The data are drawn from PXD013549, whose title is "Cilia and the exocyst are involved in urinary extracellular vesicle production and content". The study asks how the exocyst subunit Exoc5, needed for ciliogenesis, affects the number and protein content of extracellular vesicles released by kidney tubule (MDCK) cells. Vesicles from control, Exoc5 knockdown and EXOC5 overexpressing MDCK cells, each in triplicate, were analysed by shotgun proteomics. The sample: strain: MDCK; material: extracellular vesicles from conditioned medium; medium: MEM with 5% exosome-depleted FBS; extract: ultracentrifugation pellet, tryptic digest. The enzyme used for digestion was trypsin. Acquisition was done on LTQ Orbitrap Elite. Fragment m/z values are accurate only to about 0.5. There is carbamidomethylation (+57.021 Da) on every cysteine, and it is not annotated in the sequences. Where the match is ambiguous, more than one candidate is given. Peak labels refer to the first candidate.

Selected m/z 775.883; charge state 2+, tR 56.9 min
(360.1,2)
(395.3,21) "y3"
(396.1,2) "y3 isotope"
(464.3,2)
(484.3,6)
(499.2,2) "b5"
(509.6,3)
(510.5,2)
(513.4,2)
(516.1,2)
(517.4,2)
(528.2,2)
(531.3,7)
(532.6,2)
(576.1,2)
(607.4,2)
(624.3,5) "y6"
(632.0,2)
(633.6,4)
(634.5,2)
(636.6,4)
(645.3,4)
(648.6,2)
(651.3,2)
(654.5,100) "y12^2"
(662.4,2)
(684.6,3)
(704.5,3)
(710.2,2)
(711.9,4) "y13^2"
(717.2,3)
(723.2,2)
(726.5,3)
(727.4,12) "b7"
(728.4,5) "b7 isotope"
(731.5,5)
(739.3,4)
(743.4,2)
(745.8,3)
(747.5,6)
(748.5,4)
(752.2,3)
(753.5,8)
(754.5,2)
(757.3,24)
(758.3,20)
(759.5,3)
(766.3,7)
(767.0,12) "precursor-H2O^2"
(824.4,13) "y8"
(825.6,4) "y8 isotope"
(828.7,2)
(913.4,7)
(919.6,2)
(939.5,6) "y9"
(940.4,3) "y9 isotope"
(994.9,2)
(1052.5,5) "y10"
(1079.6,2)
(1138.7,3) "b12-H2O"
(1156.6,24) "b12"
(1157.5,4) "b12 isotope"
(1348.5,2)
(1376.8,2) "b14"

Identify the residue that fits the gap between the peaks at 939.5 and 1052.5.
It works out to 113.0, which fits leucine or isoleucine (L/I) (residue mass 113.1).

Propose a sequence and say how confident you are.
{"AGDVRLDTVGGDGYR": 0.99}

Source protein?
Prostaglandin F2 receptor negative regulator (A0A8C0SDY0), residues 217 to 231 (not unique: other genes encoding it, 3).

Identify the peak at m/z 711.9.
Peak m/z 711.9 -> y13^2: the last 13 residues (DVRLDTVGGDGYR), charge 2+.

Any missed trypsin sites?
1, after R5.

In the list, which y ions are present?
y3, y6, y8, y9, y10, y12 and y13.